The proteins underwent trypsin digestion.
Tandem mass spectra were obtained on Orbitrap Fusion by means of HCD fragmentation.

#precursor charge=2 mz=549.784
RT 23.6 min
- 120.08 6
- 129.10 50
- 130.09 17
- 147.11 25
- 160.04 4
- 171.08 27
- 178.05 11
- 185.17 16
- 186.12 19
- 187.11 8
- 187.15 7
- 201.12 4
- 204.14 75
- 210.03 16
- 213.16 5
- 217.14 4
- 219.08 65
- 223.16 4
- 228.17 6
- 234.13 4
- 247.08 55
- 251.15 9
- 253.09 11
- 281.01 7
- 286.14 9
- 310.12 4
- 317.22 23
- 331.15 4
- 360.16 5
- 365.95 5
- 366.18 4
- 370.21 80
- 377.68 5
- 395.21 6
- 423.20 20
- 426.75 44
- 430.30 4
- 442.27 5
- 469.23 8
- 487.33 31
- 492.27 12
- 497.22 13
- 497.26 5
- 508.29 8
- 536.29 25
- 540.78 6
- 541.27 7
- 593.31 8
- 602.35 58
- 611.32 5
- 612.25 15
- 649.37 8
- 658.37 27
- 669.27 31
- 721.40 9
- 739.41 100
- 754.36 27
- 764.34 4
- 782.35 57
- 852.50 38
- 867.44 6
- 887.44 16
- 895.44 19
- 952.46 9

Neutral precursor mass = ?
The neutral mass is 1097.553 Da, from (m/z − 1.00728) × 2.

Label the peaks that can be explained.
y1 +K at 147.11; y2 +G at 204.14; y3 +L at 317.22; y4 +L at 430.30; y5 +G at 487.33; y6 +D at 602.35; y7 +H at 739.41; y7^2+ at 370.21; y8 +L at 852.50; y8^2+ at 426.75; y9^2+ +M at 492.27; b2 +DM at 247.08; b3 +L at 360.16; b4 +H at 497.22; b5 +D at 612.25; b6 +G at 669.27; b7 +L at 782.35; b8 +L at 895.44; b9 +G at 952.46; y1-H2O at 129.10; y1-NH3 at 130.09; y2-H2O at 186.12; y2-NH3 at 187.11; y7-H2O at 721.40; b7-H2O at 764.34; a2 at 219.08; a4 at 469.23; a7 at 754.36; a8 at 867.44; p-H2O^2+ at 540.78; p-NH3^2+ at 541.27; LH-CO internal at 223.16; LH internal at 251.15; HD internal at 253.09; DGL internal at 286.14; HDG internal at 310.12; LHD internal at 366.18; LHDG internal at 423.20

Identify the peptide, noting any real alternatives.
1. DMLHDGLLGK | secure, 99%

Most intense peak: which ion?
The signal at m/z 739.41 corresponds to y7, namely the last 7 residues (HDGLLGK), charge 1+.

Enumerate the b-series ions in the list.
b2, b3, b4, b5, b6, b7, b8 and b9.